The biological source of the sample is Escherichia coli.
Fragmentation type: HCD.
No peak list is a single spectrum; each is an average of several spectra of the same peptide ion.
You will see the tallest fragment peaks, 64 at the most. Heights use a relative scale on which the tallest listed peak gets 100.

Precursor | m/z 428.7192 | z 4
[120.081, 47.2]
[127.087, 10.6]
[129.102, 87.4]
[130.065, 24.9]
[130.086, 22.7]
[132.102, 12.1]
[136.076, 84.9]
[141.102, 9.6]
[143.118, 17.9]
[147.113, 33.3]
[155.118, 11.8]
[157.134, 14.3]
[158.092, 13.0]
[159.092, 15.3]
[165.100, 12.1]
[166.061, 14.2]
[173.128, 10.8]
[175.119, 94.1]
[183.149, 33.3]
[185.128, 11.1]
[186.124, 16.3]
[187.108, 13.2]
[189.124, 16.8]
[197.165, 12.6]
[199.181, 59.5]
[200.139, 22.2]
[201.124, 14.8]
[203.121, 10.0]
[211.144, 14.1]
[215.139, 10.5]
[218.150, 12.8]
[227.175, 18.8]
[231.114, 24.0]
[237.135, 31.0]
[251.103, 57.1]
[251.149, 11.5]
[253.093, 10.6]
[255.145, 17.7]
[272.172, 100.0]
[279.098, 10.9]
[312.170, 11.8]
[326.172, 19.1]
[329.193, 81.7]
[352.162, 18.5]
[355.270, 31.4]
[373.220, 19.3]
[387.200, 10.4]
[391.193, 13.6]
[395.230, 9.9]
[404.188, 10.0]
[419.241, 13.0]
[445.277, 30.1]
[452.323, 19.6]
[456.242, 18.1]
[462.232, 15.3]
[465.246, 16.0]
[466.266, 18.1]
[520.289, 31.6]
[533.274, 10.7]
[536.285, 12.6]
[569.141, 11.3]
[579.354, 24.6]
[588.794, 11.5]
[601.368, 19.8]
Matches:
- VHDWQGKPLDYTPR, 0.90
Modified residues: none
Intensity explained: 28%
Source protein: 3'(2'),5'-bisphosphate nucleotidase CysQ (cysQ, P22255)
Position in protein: 220-233
Order not shown by the fragments: V1-H2, W4-D10
Annotation: {"y1": 175.119, "y2": 272.172, "y3": 373.220, "y4": 536.285, "b2": 237.135, "b3": 352.162, "b10++": 588.794, "y1-NH3": 158.092, "y2-NH3": 255.145, "int(PLD)": 326.172, "Imm-Y": 136.076, "Imm-W": 159.092}